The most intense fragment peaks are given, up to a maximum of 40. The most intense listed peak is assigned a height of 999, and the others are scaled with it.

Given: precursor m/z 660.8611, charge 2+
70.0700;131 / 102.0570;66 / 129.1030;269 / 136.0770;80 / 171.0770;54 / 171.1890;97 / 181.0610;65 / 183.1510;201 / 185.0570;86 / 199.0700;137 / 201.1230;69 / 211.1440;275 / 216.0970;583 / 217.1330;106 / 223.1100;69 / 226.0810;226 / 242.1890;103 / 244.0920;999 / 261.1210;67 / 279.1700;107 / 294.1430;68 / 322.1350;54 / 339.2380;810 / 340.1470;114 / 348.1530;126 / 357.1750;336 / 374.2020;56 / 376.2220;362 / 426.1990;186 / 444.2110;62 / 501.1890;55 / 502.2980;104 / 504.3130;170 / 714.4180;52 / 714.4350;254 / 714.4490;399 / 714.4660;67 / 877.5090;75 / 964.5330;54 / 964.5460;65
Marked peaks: 102.0570 imm(E) | 136.0770 imm(Y) | 183.1510 internal-PL-CO | 201.1230 internal-IS | 211.1440 internal-PL | 216.0970 a2 | 226.0810 b2-H2O | 242.1890 internal-LK | 244.0920 b2 | 261.1210 internal-YP | 279.1700 y2 | 339.2380 internal-PLK | 340.1470 b3-NH3 | 348.1530 internal-SYP | 357.1750 b3 | 374.2020 internal-YPL | 376.2220 y3 | 426.1990 b4-H2O | 444.2110 b4 | 502.2980 internal-YPLK | 504.3130 y4 | 714.4490 y6 | 877.5090 y7 | 964.5460 y8
ID: NEISYPLKPFL
Match confidence: near certain
Calculated monoisotopic mass: 1319.7125 Da | Share of listed intensity explained: 78% | Bonds covered: 7 of 10 | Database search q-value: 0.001 | Neutral mass: 1319.708 Da

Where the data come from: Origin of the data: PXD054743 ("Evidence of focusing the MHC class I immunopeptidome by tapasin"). organism=Homo sapiens. The study asks whether the peptide-editing chaperone tapasin focuses the MHC class I peptide repertoire toward high-affinity ligands. MHC class I peptides were eluted from 721.220 cells engineered to express tapasin and one of three closely related allomorphs: HLA-B*44:02 (tapasin dependent), HLA-B*44:05 (tapasin independent) or HLA-B*44:05 W147A (tapasin dependent). The peptides of each line were fractionated into pools and analysed by mass spectrometry. Recorded for this sample: strain: LCL 721.220; material: B-lymphoblast cell line; genotype: HLA-B*44:05 W147A mutant with tapasin; extract: MHC class I immunoaffinity purified peptides, acid eluted; fraction: 3. Data were acquired on peptides that had not been treated with a protease. The instrument was TripleTOF 5600.